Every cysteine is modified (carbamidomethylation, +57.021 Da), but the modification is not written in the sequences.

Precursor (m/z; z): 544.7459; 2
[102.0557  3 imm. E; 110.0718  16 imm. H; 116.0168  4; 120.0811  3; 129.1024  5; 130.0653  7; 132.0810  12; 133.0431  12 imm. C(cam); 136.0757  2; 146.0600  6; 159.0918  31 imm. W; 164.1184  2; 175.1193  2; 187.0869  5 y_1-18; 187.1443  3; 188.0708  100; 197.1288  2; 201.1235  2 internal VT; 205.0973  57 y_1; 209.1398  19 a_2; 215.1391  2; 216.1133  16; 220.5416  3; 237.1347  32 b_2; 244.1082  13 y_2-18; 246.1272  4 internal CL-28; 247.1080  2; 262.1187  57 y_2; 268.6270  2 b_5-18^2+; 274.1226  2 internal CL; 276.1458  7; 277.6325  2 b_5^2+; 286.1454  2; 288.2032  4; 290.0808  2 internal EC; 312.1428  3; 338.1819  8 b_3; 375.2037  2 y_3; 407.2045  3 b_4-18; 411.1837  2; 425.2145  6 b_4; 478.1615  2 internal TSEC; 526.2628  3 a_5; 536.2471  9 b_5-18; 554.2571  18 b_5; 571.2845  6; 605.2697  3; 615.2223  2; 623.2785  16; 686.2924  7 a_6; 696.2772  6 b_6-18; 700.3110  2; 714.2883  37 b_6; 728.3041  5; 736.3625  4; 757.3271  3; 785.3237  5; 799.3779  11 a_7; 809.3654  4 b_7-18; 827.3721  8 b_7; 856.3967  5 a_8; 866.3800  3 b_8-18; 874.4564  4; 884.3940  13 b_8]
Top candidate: HVTSECLGW
Posterior probability: 0.99
Formula: C47H69N13O15S
Monoisotopic mass: 1087.4757 Da
Precursor error: +1.4 ppm
Share of listed intensity explained: 63%
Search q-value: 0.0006
From protein: Desmoplakin (DSP, P15924)
Position in protein: 186-194
Observed mass: 1087.477 Da

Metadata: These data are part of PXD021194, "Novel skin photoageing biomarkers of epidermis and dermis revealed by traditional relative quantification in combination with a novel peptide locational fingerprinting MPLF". Biological source: Homo sapiens. Experimental condition: material: skin epidermis. Enzyme: trypsin. Peptides were fragmented with HCD and the spectra were recorded on Q Exactive.